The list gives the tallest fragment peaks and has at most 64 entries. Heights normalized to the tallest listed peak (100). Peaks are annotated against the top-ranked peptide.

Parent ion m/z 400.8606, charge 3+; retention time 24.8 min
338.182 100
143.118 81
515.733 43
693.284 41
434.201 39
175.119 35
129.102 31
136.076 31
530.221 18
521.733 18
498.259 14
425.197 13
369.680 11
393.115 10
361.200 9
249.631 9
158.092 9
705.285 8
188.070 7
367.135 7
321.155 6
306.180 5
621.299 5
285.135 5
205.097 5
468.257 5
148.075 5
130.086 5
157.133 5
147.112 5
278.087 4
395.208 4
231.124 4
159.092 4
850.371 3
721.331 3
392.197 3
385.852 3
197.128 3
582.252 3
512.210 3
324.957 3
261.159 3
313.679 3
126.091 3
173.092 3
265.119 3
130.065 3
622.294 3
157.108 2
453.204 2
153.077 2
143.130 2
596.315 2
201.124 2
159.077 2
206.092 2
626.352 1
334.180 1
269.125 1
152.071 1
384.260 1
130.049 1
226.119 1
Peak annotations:
| m/z | ion |
|---|---|
| 175.119 | y1 |
| 338.182 | y2 |
| 453.204 | y3 |
| 582.252 | y4 |
| 369.680 | y5²⁺ |
| 434.201 | y6²⁺ |
| 515.733 | y7²⁺ |
| 334.180 | b2 |
| 157.108 | y1-H2O |
| 158.092 | y1-NH3 |
| 321.155 | y2-NH3 |
| 721.331 | y5-NH3 |
| 850.371 | y6-NH3 |
| 425.197 | y6-H2O²⁺ |
| 143.118 | a1 |
| 306.180 | a2 |
| 530.221 | int ERED |
| 136.076 | Imm-Y |
Likeliest peptide: [Carbamidomethyl]-LYEREDYR - 0.85
Monoisotopic mass: 1199.5571 Da | Precursor error: +2.4 ppm | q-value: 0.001 | Source protein: Gamma-crystallin D (CRYGD, P07320) | Protein positions: 92-99 | Organism: Homo sapiens

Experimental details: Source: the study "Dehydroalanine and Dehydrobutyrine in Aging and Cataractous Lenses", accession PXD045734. Origin (species): Homo sapiens. Recorded for this sample: material: lens fiber cells; extract: urea-insoluble fraction; lens region: cortex. Peptides were generated by digestion with trypsin. Fragmentation by HCD; spectra measured on Q Exactive.